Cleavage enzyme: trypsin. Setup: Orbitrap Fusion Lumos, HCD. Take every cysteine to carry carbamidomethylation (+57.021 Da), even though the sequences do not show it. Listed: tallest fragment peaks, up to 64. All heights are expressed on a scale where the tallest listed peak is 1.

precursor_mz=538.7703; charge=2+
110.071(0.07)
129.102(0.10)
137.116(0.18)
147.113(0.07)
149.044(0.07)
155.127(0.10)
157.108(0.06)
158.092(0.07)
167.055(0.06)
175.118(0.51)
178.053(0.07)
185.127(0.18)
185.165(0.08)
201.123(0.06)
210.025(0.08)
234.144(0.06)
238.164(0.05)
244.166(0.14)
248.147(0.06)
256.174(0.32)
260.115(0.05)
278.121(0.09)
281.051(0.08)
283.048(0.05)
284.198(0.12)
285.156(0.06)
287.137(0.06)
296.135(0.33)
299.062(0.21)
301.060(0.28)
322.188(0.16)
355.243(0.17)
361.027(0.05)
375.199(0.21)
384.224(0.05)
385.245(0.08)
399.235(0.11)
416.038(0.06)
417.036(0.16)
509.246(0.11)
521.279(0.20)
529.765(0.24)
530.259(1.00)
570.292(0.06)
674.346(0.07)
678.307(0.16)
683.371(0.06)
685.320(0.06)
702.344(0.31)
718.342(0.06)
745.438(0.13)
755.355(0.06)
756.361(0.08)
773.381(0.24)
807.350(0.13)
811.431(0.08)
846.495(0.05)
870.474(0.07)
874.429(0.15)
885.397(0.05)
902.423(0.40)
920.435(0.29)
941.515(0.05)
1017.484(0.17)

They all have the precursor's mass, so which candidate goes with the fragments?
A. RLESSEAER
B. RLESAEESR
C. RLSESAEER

Option A. Match counts for b and y ions: 9 for A, 7 for B and 6 for C.

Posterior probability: 0.99
Annotation: y_1 (175.118); y_3 (375.199); y_6 (678.307); y_7 (807.350); y_8 (920.435); b_3 (399.235); b_6 (702.344); b_7 (773.381); b_8 (902.423); y_1-H2O (157.108); y_1-NH3 (158.092); y_2-NH3 (287.137); b_6-NH3 (685.320); b_7-NH3 (756.361); b_8-NH3 (885.397); a_6 (674.346); a_8 (874.429); precursor-H2O²⁺ (529.765); precursor-NH3²⁺ (530.259)